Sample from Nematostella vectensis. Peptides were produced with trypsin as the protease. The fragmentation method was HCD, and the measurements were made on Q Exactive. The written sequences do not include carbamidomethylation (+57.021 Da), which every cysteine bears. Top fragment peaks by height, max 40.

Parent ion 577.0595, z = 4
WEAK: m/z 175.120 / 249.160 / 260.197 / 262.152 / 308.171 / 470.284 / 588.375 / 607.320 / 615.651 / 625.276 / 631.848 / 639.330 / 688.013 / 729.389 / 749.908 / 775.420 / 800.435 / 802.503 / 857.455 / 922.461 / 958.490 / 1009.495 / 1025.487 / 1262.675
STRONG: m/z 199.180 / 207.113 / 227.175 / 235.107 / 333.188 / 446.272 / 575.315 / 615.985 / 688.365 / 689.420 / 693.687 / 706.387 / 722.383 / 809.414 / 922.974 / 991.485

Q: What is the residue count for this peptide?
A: Peptide length = 21 residues.

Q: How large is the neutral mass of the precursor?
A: That works out to 2304.209 Da: (m/z − 1.00728) × 4.

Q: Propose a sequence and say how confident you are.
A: LIYAMNTHVHADHITGTGLLK, high

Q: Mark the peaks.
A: 199.180 = a2+ | 207.113 = YA-CO internal | 689.420 = y7+ | 235.107 = YA internal | 922.974 = y17++ | 227.175 = b2+ | 693.687 = y19+++ | 615.985 = y17+++ 13C | 958.490 = y18++ | 857.455 = y16++ | 802.503 = y8+ | 615.651 = y17+++ | 639.330 = y18+++ | 631.848 = y12++ | 470.284 = y9++ | 800.435 = y15++ | 749.908 = y14++ | 260.197 = y2+ | 1262.675 = y12+ | 588.375 = y6+
Probably mixed in: GIHPTTVSESFELASR, charge 3, m/z 577.63; its peaks: 175.120 = y1+ | 262.152 = y2+ | 308.171 = b3+ | 333.188 = y3+ | 446.272 = y4+ | 575.315 = y5+ | 607.320 = b6+ | 706.387 = b7+ | 722.383 = y6+ | 809.414 = y7+ | 922.461 = b9+ | 1009.495 = b10+ | 1025.487 = y9+